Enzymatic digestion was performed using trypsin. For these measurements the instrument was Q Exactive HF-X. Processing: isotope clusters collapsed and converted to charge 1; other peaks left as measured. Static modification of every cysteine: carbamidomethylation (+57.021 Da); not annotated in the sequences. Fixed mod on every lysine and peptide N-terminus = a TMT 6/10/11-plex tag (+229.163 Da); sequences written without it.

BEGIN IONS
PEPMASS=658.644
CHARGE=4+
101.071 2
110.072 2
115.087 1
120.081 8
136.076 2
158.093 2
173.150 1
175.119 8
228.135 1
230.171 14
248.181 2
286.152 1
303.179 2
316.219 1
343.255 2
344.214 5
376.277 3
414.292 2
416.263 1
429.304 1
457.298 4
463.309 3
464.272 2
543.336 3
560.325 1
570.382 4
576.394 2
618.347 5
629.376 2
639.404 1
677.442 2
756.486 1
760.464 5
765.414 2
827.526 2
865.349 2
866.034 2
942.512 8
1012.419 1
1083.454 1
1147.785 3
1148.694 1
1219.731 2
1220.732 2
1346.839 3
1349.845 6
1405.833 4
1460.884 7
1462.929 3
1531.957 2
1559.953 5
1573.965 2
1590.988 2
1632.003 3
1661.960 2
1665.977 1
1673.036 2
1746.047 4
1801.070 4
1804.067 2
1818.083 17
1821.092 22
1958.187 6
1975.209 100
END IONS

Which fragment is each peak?
immonium Q 101.071, internal NL 228.135, tag ion 230.171, b1 343.255, y1 376.277, b2 414.292, y2 463.309, b3 543.336, internal SDK 560.325, y3 576.394, y4 677.442, b7 942.512, y6 1147.785, y8 1349.845, y9 1462.929, y10-NH3 1573.965, y10 1590.988, y11-NH3 1673.036

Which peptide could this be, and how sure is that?
IAENLGDVQISDKITISK (firm)

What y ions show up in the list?
y1, y2, y3, y4, y6, y8, y9 and y10.

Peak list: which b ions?
b1, b2, b3 and b7.

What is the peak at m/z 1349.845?
The ion observed at m/z 1349.845 is y8. It represents the last 8 residues (SDKITISK), charge 1+.